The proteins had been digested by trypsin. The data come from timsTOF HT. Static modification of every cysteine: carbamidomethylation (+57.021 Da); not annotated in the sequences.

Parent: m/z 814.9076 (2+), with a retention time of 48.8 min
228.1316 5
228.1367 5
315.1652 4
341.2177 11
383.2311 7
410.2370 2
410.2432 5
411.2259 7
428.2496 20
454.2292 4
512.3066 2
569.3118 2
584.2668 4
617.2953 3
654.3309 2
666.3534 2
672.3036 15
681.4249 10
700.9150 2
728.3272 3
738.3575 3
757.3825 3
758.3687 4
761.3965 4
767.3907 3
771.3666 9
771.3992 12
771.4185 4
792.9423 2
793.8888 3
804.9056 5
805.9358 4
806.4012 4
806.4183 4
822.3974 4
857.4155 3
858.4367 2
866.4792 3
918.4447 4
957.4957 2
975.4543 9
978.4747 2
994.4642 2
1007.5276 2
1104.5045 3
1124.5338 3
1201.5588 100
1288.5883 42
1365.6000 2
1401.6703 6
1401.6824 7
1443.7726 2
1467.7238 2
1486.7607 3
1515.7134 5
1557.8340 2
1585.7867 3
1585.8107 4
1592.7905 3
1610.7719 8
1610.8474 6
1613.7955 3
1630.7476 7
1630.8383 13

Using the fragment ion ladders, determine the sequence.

Precursor (2+) at m/z 814.9076: neutral mass 1627.801 Da.

y ladder from the C-terminus, baseline water + proton = 19.018:
y 454.2292: +435.2114 = residues not identified by this step
y 672.3036: +218.0744 = a gap (could be A + M(+15.99), or M + S, in either order)
y 771.3666: +99.0630 = V
y 918.4447: +147.0781 = F
y 975.4543: +57.0096 = G
y 1104.5045: +129.0502 = E
y 1201.5588: +97.0543 = P
y 1288.5883: +87.0295 = S
y 1401.6703: +113.0820 = L/I
y 1515.7134: +114.0431 = N
Delta mass, final y ion to intact peptide (MH+): 113.09 = L/I

b-ion ladder, read starting at the N-terminus, from a single proton (1.007):
b2 228.1367: +227.1294 = a gap (could be A + R, or L/I + N, or Q + V, in either order)
b3 341.2177: +113.0810 = L/I
b4 428.2496: +87.0319 = S
b 858.4367: +430.1871 = residues not identified by this step
b 957.4957: +99.0590 = V

These steps get as far as LNLSPEGFV(218.0744 Da)(435.2114 Da), leaving the gaps open. Read L as L or I.

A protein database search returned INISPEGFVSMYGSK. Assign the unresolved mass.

SM weighs 218.073, for the gap of 218.0744.
YGSK weighs 435.212, for the gap of 435.2114.
The whole peptide comes to 1627.792 Da, against 1627.801 measured.

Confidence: high
Ions assigned:
- 1201.5588: y11
- 1288.5883: y12
- 428.2496: b4
- 672.3036: y6
- 341.2177: b3
- 975.4543: y9
- 771.3666: y7
- 411.2259: b4-NH3
- 1401.6703: y13
- 1515.7134: y14
- 228.1367: b2
- 315.1652: internal NIS
- 758.3687: y14²⁺
- 918.4447: y8
- 454.2292: y4
- 617.2953: internal PEGFVS
- 1104.5045: y10
- 410.2370: b4-H2O
- 858.4367: b8
- 957.4957: b9